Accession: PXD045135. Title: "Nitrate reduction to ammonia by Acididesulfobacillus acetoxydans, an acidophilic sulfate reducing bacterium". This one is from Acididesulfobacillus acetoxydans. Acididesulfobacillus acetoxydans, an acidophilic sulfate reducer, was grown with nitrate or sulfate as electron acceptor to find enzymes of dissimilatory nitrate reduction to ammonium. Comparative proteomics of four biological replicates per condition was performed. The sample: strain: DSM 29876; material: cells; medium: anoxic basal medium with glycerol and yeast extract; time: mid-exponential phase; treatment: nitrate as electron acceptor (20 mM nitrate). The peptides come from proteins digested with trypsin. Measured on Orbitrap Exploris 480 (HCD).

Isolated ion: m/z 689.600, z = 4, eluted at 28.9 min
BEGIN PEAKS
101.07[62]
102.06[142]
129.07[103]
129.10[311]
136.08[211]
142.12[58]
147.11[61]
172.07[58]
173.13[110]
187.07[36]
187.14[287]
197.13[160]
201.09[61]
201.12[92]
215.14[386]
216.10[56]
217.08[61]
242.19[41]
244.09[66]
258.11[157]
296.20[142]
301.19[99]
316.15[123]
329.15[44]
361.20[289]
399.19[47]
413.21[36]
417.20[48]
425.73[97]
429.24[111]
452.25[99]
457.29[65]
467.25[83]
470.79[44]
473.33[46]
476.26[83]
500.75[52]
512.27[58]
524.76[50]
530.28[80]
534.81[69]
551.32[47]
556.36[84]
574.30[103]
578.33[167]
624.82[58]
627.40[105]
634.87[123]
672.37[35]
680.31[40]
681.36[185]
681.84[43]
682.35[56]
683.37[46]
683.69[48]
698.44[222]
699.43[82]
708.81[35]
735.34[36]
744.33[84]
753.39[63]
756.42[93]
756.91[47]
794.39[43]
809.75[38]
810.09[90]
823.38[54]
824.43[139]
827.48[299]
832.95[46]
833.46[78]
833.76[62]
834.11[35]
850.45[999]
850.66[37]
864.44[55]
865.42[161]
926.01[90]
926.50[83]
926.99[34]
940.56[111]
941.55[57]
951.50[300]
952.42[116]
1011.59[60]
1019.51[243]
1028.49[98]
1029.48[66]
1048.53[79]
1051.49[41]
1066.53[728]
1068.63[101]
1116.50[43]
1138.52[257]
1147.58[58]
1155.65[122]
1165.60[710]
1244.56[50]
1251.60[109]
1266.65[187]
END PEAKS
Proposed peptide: AGEAPRPDAYSENELSGAIEAAVRPGK
Estimated probability: 0.99
PTMs: none | Theoretical neutral mass: 2754.3573 Da | Explained intensity: 36% | Bond coverage: 20 of 26 | Observed mass: 2754.371 Da
Labelled peaks: 101.07 is a2, 102.06 is Imm-E, 129.07 is b2, 129.10 is y1-H2O, 136.08 is Imm-Y, 147.11 is y1, 216.10 is int. SGA, 258.11 is b3, 301.19 is y3, 329.15 is b4, 457.29 is y4, 470.79 is y9(2+), 534.81 is y11(2+), 556.36 is y5, 578.33 is y12(2+), 627.40 is y6, 634.87 is y13(2+), 698.44 is y7, 735.34 is b14-H2O(2+), 744.33 is b14(2+), 756.42 is y15(2+), 794.39 is b8, 809.75 is y23(3+), 810.09 is y23(3+) M+1, 827.48 is y8, 864.44 is y17(2+), 865.42 is b9, 940.56 is y9, 1011.59 is y10, 1028.49 is b10, 1029.48 is b20(2+), 1068.63 is y11, 1155.65 is y12, 1165.60 is y22(2+), 1244.56 is b12
Probably mixed in: KLSVEEFADWR, 2+, precursor 690.36. Ions: 242.19 is b2, 361.20 is y2, 823.38 is y6, 952.42 is y7, 1019.51 is b9, 1051.49 is y8, 1138.52 is y9, 1251.60 is y10